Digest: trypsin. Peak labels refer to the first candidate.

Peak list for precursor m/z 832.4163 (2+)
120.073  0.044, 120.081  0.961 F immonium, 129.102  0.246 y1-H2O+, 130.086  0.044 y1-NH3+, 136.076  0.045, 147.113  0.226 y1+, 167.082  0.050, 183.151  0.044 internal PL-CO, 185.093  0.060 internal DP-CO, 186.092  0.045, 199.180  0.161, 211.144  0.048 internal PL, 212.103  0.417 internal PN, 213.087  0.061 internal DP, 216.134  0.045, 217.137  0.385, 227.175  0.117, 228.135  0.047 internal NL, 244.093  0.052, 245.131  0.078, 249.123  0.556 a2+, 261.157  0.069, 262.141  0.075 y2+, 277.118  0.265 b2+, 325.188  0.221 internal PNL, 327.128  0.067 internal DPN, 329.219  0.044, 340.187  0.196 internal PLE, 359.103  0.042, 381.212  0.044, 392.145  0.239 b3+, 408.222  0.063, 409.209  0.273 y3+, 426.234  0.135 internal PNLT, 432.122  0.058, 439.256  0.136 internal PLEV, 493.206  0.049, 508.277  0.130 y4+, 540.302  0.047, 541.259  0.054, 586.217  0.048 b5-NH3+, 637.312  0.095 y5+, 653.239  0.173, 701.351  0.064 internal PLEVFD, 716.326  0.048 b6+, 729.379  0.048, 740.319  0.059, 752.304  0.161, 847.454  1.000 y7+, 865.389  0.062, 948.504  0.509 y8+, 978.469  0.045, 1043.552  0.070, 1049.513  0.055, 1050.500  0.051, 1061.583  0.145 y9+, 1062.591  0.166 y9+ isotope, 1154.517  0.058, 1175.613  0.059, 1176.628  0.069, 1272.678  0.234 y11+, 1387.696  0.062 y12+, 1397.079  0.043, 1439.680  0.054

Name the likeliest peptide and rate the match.
1. FEDPNLTPLEVFDK: firm

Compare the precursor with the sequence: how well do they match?
The calculated m/z equals 832.4143; accordingly, the error equals +2.4 ppm.

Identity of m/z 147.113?
Ion y1+ is the peak at m/z 147.113: the last residue (K), charge 1+.